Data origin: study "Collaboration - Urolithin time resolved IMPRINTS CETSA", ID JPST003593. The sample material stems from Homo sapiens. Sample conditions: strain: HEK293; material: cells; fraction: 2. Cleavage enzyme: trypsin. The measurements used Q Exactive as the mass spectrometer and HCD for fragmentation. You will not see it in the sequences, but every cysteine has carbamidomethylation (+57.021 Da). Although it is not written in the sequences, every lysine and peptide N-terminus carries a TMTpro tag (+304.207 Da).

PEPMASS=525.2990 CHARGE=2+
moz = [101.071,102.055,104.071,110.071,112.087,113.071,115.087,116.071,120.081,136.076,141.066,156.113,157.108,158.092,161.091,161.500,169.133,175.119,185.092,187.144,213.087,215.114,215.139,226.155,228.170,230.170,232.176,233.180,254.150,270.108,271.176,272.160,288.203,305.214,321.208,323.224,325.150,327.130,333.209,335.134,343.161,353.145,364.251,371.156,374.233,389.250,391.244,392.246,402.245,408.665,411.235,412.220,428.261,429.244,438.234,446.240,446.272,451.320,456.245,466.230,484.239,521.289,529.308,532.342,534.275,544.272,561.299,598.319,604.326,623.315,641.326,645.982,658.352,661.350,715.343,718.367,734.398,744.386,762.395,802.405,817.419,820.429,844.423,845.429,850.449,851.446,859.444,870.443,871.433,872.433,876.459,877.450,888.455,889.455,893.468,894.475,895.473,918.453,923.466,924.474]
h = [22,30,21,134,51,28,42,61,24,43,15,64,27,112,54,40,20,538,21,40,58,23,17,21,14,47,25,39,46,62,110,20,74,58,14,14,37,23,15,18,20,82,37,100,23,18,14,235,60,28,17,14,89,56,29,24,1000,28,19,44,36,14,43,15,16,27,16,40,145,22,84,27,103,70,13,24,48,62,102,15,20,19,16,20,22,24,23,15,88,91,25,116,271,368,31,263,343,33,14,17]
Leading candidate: SPN[Deamidated]GTIR
Reliability: secure
PTMs: deamidation on N3; Precursor mass error: -0.3 ppm; Matched intensity: 51%; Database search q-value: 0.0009; Measured neutral mass: 1048.583 Da
Fragment annotation: 112.087 [immonium R-NH3], 157.108 [y1-H2O], 158.092 [y1-NH3], 175.119 [y1], 185.092 [int PN[Deamidated]-CO], 187.144 [int TI-CO], 213.087 [int PN[Deamidated]], 215.139 [int TI], 254.150 [int GTI-H2O], 270.108 [int PN[Deamidated]G], 271.176 [y2-NH3], 272.160 [int GTI], 288.203 [y2], 305.214 [cleaved tag], 364.251 [a1], 371.156 [int PN[Deamidated]GT], 389.250 [y3], 392.246 [b1], 428.261 [y4-H2O], 429.244 [y4-NH3], 446.272 [y4], 484.239 [int PN[Deamidated]GTI], 544.272 [y5-NH3], 561.299 [y5], 604.326 [b3], 641.326 [y6-NH3], 658.352 [y6], 661.350 [b4], 734.398 [a5], 744.386 [b5-H2O], 762.395 [b5]